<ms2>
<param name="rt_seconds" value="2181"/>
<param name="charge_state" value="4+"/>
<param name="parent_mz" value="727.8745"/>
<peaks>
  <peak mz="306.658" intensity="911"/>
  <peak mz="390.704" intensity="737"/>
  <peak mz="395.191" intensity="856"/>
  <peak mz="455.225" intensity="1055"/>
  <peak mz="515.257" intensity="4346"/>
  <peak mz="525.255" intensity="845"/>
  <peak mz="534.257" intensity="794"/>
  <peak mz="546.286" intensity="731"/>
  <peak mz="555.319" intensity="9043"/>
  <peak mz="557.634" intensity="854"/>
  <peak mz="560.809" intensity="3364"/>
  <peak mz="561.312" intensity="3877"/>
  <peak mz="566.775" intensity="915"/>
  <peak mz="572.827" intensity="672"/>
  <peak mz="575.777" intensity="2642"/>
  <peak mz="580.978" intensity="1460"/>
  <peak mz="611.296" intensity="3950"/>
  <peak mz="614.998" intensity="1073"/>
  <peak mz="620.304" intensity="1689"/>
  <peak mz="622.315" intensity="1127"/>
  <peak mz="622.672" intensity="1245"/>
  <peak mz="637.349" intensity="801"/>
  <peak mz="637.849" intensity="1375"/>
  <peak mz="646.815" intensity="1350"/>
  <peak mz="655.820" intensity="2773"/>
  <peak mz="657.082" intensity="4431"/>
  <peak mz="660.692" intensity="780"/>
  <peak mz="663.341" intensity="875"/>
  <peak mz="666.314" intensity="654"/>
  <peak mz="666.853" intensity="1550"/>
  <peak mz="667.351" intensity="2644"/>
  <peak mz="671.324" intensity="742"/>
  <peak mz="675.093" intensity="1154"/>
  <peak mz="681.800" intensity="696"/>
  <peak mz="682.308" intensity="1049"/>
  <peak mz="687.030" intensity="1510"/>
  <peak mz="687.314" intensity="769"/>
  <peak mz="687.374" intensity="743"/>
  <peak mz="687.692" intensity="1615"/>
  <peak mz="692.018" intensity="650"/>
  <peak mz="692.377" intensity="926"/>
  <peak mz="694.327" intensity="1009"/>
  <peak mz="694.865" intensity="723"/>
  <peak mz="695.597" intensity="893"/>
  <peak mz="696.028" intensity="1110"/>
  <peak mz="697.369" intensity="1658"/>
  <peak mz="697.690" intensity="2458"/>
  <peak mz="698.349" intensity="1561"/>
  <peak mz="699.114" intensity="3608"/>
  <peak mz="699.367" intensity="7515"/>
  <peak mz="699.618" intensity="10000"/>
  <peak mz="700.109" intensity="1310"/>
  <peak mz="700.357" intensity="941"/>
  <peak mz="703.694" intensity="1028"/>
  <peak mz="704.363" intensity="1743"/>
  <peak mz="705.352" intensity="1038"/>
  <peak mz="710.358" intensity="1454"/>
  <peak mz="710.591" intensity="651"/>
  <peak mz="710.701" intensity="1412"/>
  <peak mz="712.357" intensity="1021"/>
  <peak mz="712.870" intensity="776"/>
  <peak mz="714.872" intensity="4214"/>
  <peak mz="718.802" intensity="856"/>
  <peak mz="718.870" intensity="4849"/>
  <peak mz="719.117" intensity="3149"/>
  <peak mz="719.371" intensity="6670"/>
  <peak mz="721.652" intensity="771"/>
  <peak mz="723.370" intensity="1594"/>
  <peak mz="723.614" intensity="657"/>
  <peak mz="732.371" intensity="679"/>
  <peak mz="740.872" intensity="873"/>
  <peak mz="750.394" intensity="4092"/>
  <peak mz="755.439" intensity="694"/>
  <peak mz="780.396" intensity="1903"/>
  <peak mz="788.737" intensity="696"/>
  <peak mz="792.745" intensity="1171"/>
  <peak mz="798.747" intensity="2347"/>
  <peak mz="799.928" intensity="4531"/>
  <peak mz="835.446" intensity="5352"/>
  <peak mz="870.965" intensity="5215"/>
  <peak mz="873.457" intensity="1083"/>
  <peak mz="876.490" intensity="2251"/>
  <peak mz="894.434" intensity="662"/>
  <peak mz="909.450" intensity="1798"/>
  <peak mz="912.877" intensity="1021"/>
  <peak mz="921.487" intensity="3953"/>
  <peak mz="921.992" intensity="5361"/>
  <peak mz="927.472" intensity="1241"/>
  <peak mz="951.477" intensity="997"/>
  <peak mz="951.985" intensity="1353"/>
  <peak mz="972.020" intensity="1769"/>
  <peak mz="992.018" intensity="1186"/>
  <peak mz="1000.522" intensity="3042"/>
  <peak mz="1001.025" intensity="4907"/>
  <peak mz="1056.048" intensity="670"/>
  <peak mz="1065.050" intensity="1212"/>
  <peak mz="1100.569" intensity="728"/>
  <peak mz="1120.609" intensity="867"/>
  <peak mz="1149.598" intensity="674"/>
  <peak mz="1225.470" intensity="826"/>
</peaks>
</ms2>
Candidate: DRATAPPAEGTTAAVAGKSLPERDREEL
Assignment confidence: confident, 99%
Mods: none
Explained intensity: 54%
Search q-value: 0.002
Measured neutral mass: 2907.469 Da
Order taken from the database: R2-A5, G17-K18, S19-D24, R25-L28
Labelled peaks: y27(4+) iso2 (699.618), y27(4+) iso1 (699.367), y17(2+) iso1 (921.992), y15(2+) (835.446), y16(2+) (870.965), y19(2+) iso1 (1001.025), y14(2+) (799.928), b5 (515.257), y12(2+) (714.872), y13(2+) (750.394), y17(2+) (921.487), b13-18(2+) (611.296), y27(4+) (699.114), y19(2+) (1000.522), b14(2+) (655.820), y19(3+) (667.351), b12-18(2+) (575.777), y23(3+) (798.747), b8 (780.396), b9 (909.450), y18(2+) (972.020), b13(2+) (620.304), parent-18(4+) (723.370), y16(3+) (580.978), y20(3+) (710.358), b14-18(2+) (646.815), y20(2+) (1065.050), y19-17(2+) (992.018), y10(2+) (622.315), b9(2+) (455.225), b15(2+) (705.352), b6(2+) (306.658), b16(2+) (740.872), int PPAE (395.191), b11-18(2+) (525.255), b11(2+) (534.257), b8(2+) (390.704), y4 (546.286), y21(2+) (1100.569), y20-18(2+) (1056.048), parent-17(4+) (723.614)

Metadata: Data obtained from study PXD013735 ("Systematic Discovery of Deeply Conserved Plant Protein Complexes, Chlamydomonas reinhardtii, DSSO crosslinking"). The sample under study is from Chlamydomonas reinhardtii. Protein cleavage by chymotrypsin. The peptide ions were fragmented by CID; the mass spectrometer was Orbitrap Fusion Lumos.